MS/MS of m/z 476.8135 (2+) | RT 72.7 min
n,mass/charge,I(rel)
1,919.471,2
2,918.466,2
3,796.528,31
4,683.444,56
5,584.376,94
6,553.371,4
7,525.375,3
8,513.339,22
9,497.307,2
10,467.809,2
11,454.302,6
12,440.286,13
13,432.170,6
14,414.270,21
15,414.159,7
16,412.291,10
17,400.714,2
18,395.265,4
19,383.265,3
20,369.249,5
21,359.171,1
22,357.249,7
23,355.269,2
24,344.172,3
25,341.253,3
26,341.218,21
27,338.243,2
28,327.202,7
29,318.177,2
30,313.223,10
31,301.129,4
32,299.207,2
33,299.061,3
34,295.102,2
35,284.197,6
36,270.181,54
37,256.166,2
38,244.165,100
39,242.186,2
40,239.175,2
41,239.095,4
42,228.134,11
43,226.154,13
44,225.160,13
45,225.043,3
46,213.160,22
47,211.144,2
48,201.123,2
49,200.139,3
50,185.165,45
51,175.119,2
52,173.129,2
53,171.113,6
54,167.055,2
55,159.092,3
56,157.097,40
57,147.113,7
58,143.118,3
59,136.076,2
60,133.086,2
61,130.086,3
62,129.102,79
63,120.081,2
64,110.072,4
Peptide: GVLVAVGLPK - very high
Monoisotopic mass: 951.6117 Da | Precursor error: +0.8 ppm | Precursor neutral mass: 951.612 Da
Assignments: a2 = 129.10, y1-NH3 = 130.09, int VA-CO = 143.12, y1 = 147.11, b2 = 157.10, int VA = 171.11, int VL-CO = 185.17, int LP = 211.14, int VL = 213.16, y2-H2O = 226.15, int AVG = 228.13, a3 = 242.19, y2 = 244.17, b3 = 270.18, int LVA = 284.20, int VAVG = 327.20, int AVGL = 341.22, a4 = 341.25, y3 = 357.25, b4 = 369.25, int VLVA = 383.27, a5 = 412.29, y4 = 414.27, b5 = 440.29, prec-H2O(2+) = 467.81, y5 = 513.34, y6 = 584.38, y7 = 683.44, y8 = 796.53

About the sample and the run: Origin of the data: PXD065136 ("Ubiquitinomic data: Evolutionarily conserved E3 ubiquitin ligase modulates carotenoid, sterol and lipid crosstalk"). This one is from Phaffia rhodozyma. Sample details: strain: CBS 6938; material: cells; time: 12 h culture; extract: K-ε-GG ubiquitin remnant peptide enrichment. Proteins were proteolysed with trypsin. The fragmentation method was HCD, and the measurements were made on Q Exactive HF-X.